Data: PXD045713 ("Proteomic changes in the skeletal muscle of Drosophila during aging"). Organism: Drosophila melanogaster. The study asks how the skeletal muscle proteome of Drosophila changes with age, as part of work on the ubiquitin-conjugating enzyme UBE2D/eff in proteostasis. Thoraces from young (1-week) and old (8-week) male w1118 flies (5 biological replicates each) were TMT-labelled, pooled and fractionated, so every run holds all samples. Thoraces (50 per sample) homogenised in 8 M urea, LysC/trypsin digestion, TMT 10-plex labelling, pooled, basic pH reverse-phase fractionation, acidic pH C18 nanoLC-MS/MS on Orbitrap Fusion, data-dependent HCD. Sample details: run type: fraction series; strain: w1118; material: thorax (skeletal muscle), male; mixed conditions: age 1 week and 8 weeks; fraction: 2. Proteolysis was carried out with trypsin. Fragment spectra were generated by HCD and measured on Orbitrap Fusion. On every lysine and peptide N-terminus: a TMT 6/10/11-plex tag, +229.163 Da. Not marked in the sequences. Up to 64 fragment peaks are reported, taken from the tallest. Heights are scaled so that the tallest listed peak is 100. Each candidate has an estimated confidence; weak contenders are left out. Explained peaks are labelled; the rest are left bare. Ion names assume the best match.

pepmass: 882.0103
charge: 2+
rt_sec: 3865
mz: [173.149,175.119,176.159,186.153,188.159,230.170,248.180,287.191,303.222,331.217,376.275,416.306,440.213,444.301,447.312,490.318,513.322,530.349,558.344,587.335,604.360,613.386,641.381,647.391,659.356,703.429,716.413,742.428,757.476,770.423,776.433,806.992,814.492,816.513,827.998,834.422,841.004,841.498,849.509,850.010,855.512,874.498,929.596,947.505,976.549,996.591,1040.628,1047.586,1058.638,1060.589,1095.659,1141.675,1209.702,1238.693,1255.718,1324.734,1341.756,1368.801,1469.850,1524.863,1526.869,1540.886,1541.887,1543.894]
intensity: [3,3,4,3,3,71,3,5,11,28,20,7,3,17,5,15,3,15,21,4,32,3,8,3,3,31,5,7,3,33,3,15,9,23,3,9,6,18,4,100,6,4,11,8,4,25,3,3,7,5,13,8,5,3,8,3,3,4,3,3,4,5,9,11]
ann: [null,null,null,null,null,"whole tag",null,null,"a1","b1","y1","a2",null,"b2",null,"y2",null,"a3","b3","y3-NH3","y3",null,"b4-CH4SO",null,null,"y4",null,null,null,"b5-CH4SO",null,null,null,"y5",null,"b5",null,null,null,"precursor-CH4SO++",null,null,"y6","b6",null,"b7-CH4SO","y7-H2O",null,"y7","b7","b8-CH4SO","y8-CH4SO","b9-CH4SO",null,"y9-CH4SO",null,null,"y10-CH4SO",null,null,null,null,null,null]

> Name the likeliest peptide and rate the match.
TLNM[+15.9949]EIIVNNK (confidence 0.99)